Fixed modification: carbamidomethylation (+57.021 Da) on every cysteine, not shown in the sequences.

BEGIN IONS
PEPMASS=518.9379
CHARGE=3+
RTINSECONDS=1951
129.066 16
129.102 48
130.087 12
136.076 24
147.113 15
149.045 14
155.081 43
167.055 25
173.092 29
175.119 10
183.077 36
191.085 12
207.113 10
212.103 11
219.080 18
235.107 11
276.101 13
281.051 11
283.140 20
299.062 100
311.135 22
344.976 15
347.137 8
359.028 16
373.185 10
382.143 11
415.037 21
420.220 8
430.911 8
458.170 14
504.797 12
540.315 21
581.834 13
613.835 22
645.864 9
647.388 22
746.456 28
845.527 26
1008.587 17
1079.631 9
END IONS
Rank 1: EAGAM(ox)AYVVKPFQK
Confidence: confident
Formula: C71H111N17O20S
Backbone bonds with an ion: 7 of 13
Protein match: Transcriptional regulatory protein PdtaR (FRAAL4619, Q0RGX5)
Organism: Frankia alni
Measured neutral mass: 1553.792 Da
Fragment matches: 147.113 [y1] | 647.388 [y5] | 746.456 [y6] | 845.527 [y7] | 1008.587 [y8] | 504.797 [y8 2+] | 1079.631 [y9] | 540.315 [y9 2+] | 613.835 [y10 2+] | 129.102 [y1-H2O] | 130.087 [y1-NH3] | 581.834 [y10-CH4SO 2+] | 183.077 [b2-H2O] | 311.135 [b4-H2O] | 458.170 [b5-H2O] | 173.092 [a2] | 276.101 [internal GAM(ox)] | 347.137 [internal AGAM(ox)] | 373.185 [internal PFQ] | 382.143 [internal M(ox)AY] | 136.076 [Y immonium]

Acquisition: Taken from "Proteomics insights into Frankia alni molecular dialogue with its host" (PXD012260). The sample material stems from Frankia alni ACN14a. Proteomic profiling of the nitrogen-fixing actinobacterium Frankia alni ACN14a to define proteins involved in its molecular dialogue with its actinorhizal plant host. Sample conditions: strain: ACN14a. The proteins were cleaved with trypsin. Measured on Q Exactive.